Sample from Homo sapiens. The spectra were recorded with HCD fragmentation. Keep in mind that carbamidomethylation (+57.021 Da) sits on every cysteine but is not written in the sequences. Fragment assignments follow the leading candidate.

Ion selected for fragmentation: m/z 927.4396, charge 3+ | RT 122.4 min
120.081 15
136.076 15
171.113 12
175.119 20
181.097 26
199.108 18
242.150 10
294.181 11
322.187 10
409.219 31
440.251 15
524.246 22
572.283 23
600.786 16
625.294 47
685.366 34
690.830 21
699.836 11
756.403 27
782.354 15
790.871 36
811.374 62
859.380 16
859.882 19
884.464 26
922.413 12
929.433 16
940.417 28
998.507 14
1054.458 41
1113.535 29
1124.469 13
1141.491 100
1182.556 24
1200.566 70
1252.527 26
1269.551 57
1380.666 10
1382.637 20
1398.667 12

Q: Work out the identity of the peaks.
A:
- 175.119: y1 +R
- 322.187: y2 +F
- 409.219: y3 +S
- 524.246: y4 +D
- 625.294: y5 +T
- 811.374: y6 +W
- 940.417: y7 +E
- 1054.458: y8 +N
- 1141.491: y9 +S
- 1269.551: y10 +Q
- 1382.637: y11 +L
- 790.871: y13(2+) +PT
- 572.283: b5
- 685.366: b6 +I
- 756.403: b7 +A
- 884.464: b8 +Q
- 998.507: b9 +N
- 1113.535: b10 +D
- 1200.566: b11 +S
- 600.786: b11(2+)
- 1398.667: b13 +PT
- 699.836: b13(2+)
- 922.413: y7-H2O
- 1124.469: y9-NH3
- 1252.527: y10-NH3
- 782.354: y13-NH3(2+)
- 1182.556: b11-H2O
- 1380.666: b13-H2O
- 690.830: b13-H2O(2+)
- 171.113: int(PT-CO)
- 181.097: int(PT-H2O)
- 199.108: int(PT)
- 242.150: int(LQ)
- 440.251: int(PTLQ)
- 120.081: F immonium
- 136.076: Y immonium

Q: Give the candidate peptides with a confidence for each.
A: SALYHIAQNDSPTLQSNEWTDSFR (high)

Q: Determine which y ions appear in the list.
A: y1, y2, y3, y4, y5, y6, y7, y8, y9, y10, y11 and y13.